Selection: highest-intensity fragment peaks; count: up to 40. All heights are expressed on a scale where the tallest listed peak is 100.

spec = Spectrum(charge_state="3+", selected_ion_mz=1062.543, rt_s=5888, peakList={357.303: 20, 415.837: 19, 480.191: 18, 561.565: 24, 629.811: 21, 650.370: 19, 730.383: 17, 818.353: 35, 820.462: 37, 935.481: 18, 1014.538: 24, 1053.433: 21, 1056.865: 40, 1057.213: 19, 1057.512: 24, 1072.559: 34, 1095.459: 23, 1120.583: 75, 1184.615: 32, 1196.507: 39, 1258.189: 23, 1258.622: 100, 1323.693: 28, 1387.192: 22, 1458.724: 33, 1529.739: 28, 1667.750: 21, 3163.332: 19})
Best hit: GGGQLEEFKPDIKGTVASLGEHDAVGVVYGR
ID confidence: probable
Modified residues: none | Molecular formula: C140H221N39O46 | Calculated mass: 3184.6153 Da | Explained intensity: 65% | Protein: NAD-disulfide oxidoreductase (BATR1942_13880, A0ABM5M0M1) | Location: 340-370 | Organism: Bacillus atrophaeus | Order taken from the database: G1-L5, P10-D11, I12-V16, S18-L19, G20-E21, A24-V25, G26-R31
Labelled peaks: y12²⁺ at 629.811, y6 at 650.370, b8 at 818.353, y8 at 820.462, y9 at 935.481, y20²⁺ at 1014.538, precursor-NH3³⁺ at 1056.865, y10 at 1072.559, y22²⁺ at 1120.583, y23²⁺ at 1184.615, y24²⁺ at 1258.189, y12 at 1258.622, y26²⁺ at 1387.192, y14 at 1458.724, y15 at 1529.739

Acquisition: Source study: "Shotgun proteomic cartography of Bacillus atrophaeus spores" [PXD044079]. The specimen is from Bacillus atrophaeus ATCC 9372. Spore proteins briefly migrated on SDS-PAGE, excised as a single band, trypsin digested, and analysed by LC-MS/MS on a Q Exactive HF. Recorded for this sample: strain: ATCC 9372; material: spores; extract: SDS-PAGE single band, trypsin digest. Protease for the digest: trypsin. Spectra from Q Exactive HF.